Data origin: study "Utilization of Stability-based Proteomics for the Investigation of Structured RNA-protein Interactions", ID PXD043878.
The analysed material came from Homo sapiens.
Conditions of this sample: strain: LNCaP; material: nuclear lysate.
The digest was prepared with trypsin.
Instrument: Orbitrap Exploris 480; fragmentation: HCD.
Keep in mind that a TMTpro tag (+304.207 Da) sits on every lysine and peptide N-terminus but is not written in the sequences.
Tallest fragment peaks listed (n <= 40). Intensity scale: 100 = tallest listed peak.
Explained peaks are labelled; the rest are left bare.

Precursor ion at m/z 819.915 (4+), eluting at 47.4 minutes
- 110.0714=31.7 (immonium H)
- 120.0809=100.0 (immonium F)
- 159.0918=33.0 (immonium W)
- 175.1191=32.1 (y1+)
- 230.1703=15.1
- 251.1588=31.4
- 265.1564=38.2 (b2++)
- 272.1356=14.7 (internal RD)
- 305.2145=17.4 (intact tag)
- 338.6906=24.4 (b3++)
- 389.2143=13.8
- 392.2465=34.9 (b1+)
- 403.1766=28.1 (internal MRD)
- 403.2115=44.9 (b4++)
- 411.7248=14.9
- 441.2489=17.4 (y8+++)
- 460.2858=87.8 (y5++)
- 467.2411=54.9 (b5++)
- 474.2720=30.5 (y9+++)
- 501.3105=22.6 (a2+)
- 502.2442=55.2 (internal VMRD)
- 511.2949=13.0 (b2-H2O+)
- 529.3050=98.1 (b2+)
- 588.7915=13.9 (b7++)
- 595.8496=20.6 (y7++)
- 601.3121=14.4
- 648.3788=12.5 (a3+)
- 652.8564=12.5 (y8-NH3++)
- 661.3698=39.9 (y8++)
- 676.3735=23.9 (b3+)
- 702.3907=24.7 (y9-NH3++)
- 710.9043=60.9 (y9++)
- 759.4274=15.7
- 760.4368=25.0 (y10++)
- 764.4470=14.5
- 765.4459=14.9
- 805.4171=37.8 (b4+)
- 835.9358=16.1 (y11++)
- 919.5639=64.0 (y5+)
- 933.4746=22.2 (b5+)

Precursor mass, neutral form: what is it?
3275.631 Da; that is (m/z − 1.00728) times 4.

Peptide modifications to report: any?
Yes, the peptide has trioxidation on C12.

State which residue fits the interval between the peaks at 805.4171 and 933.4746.
The gap comes to 128.0575. The residue that fits is glutamine (Q), residue mass 128.0586.

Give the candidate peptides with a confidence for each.
SHFEQWGTLTDC[Trioxidation]VVMRDPNTKR
Confidence: probable

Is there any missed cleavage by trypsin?
2 skipped, after R16 and K21.

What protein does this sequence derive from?
Heterogeneous nuclear ribonucleoprotein A1 (HNRNPA1, P09651), residues 32 to 53 (other genes whose proteins hold it: 2).